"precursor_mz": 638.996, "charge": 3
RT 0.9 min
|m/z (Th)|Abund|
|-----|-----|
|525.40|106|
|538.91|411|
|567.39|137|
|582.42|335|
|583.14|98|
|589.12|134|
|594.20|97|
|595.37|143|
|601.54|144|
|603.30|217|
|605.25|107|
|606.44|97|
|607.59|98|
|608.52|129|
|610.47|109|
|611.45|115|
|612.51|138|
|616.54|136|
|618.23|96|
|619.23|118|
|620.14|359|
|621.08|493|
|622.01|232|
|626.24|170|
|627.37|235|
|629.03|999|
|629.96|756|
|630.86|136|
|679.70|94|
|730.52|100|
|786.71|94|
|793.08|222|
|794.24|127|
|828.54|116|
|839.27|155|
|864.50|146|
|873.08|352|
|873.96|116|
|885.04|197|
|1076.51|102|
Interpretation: GLC(+57.02)EEHLPGQNIHAVLK
How sure: 0.99
Mods: carbamidomethylation on C3
Chemical formula: C83H135N25O25S
Calculated mass: 1913.9782 Da
Intensity explained: 34%
Cleavages seen: 10 of 16
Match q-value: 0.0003
Observed mass: 1913.966 Da
Order not shown by the fragments: P8-N11, H13-V15
Explained peaks: y10++ at 538.91, y5+ at 567.39, y15+++ at 582.42, b5+ at 589.12, y11++ at 595.37, b11++ at 618.23, y16+++ at 620.14, y14++ at 793.08, b15++ at 828.54, b7+ at 839.27, y15++ at 873.08, b16++ at 885.04, y10+ at 1076.51

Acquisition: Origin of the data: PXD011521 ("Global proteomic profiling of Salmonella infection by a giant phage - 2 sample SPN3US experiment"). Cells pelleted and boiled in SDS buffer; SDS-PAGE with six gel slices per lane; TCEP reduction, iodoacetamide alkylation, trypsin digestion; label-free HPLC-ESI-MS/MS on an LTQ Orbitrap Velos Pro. Proteolysis: trypsin. Mass spectrometer used: LTQ Orbitrap Velos. Fragment tolerance: 0.5 m/z.